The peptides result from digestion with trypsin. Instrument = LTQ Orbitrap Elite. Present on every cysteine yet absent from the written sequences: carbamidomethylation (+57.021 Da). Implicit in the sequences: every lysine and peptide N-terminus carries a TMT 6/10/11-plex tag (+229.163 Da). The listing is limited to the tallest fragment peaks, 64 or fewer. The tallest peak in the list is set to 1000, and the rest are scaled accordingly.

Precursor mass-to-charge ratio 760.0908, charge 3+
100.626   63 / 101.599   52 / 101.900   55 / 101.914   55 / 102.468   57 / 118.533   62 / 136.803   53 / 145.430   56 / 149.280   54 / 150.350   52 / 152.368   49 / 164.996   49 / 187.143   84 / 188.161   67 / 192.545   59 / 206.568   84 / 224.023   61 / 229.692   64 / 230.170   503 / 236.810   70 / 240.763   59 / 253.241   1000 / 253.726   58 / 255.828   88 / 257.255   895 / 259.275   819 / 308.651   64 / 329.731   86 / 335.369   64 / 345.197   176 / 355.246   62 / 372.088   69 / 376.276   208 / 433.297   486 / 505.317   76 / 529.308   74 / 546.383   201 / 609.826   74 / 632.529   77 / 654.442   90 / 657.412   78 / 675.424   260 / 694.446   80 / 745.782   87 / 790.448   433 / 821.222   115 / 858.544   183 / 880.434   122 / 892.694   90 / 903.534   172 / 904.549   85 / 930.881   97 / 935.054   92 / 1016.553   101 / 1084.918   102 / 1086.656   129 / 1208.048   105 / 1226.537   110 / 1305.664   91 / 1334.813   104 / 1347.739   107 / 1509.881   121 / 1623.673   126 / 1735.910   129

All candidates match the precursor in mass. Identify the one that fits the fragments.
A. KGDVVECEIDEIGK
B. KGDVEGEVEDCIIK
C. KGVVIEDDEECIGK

A
Count of matched b and y ions: 8 for A, 2 for B and 3 for C.

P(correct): 99%
Peaks accounted for:
- cleaved tag, 230.170
- y2, 433.297
- y5, 790.448
- y4, 675.424
- y1, 376.276
- y3, 546.383
- b4, 858.544
- y6, 903.534
- b6, 1086.656
- y4-H2O, 657.412